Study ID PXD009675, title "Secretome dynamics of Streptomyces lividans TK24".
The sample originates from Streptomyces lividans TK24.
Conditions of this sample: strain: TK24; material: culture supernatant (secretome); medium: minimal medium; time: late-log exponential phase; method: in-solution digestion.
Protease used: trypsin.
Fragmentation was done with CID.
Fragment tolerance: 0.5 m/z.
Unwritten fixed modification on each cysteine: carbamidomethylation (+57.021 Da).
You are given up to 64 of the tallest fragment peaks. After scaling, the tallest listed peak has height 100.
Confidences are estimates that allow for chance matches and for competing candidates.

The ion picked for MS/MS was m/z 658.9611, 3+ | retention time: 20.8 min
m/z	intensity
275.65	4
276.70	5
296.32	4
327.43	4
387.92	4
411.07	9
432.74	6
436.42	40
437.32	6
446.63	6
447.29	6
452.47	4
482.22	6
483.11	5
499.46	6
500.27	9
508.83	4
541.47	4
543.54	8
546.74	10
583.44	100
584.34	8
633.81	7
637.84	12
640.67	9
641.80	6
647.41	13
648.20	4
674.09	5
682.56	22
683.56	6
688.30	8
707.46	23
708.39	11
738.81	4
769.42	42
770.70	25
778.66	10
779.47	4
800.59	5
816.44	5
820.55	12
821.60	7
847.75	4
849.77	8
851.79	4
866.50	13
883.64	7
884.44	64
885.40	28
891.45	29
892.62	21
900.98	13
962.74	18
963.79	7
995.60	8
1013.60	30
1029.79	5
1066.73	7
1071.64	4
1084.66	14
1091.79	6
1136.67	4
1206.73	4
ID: AAHGDPSALAAEDSVM(ox)CTR
Estimated probability: 99%
Close rivals: none
Elemental formula: C78H127N25O31S2; Mass error: +2.2 ppm; Bonds covered: 11 of 18; Taxon: Streptomyces lividans; Residues the ladder does not order: A1-D5, P6-A8, C17-T18
Ions assigned:
436.42,y3
583.44,y4
682.56,y5
769.42,y6
884.44,y7
1013.60,y8
1084.66,y9
452.47,b5
707.46,b8
820.55,b9
411.07,b9²⁺
446.63,b10²⁺
962.74,b11
1091.79,b12
546.74,b12²⁺
1206.73,b13
647.41,b14²⁺
770.70,b16²⁺
900.98,b18²⁺
866.50,y7-H2O
995.60,y8-H2O
688.30,b15-H2O²⁺
437.32,y3 iso1
584.34,y4 iso1
683.56,y5 iso1
708.39,b8 iso1
821.60,b9 iso1
885.40,y7 iso1
963.79,b11 iso1